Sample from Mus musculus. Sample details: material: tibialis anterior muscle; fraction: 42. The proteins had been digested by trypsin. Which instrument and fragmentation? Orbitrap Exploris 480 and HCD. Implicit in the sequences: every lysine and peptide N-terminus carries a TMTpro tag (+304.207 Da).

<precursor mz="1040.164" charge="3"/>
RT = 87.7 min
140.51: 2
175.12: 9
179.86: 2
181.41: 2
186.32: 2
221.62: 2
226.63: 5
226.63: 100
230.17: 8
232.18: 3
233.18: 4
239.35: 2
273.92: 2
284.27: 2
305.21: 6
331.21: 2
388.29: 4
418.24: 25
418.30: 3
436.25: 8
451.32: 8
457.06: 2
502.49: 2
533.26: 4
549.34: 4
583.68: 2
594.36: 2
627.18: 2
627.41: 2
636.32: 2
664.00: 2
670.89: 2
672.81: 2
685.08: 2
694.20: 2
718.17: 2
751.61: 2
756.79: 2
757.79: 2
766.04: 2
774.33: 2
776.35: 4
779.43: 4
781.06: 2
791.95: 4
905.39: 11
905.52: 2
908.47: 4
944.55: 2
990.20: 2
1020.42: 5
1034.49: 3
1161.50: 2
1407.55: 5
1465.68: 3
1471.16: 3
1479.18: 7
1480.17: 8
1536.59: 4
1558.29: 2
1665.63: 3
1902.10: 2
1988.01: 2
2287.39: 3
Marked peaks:
  175.12 y1
  331.21 y3
  418.24 y4
  533.26 y5
  776.35 y7
  905.39 y8
  1020.42 y9
  1407.55 y12
  1536.59 y13
  1665.63 y14
  436.25 b1
  549.34 b2
  779.43 b4
  908.47 b5
  670.89 b6(2+)
  791.95 b8(2+)
  1034.49 precursor-17(3+)
  305.21 tag ion
Interpretation: MLTEEKIEEEEEDENEDSGVR [0.99]
Theoretical neutral mass: 3117.4793 Da; Intensity explained: 32%; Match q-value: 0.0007